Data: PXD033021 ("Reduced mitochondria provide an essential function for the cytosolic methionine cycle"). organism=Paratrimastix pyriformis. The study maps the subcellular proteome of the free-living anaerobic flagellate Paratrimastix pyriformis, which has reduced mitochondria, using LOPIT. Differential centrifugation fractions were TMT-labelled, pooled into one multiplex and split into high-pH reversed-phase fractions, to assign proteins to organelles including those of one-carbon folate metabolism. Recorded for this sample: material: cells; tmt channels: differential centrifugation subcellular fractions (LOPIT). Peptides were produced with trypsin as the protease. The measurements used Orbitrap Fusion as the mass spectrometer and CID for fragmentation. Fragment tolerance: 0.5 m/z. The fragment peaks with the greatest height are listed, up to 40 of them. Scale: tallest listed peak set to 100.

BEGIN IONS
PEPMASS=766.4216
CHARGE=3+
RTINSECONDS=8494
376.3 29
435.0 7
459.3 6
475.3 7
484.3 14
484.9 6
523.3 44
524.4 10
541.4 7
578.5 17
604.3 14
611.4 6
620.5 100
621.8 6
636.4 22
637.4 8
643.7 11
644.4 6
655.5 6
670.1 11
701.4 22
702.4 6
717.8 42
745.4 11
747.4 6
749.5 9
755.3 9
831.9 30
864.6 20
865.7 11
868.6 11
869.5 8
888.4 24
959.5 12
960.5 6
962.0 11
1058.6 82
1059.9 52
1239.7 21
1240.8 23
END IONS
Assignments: 376.3 y1; 523.3 y2; 524.4 y2+i; 541.4 b3; 578.5 b9^2; 611.4 y8-H2O^2; 620.5 y8^2; 636.4 y3; 655.5 b4; 670.1 y9^2; 717.8 b11^2; 747.4 y4-H2O; 831.9 b13^2; 864.6 y5; 865.7 y5+i; 888.4 b14^2; 959.5 b7; 960.5 b7+i; 1058.6 b8; 1239.7 y8
ID: [+229.1629]-IVVNSGC[+57.0215]VPMFVELM[+15.9949]K[+229.1629] (confident, 99%)
Elemental formula: C97[13C]8H175N21[15N]2O27S3
Theoretical neutral mass: 2296.2399 Da
Precursor error: +1.3 ppm
Cleavages seen: 9 of 15
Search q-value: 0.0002
Species: Paratrimastix pyriformis
Observed mass: 2296.243 Da
Residues the ladder does not order: I1-V3, S5-C7, M10-F11, V12-E13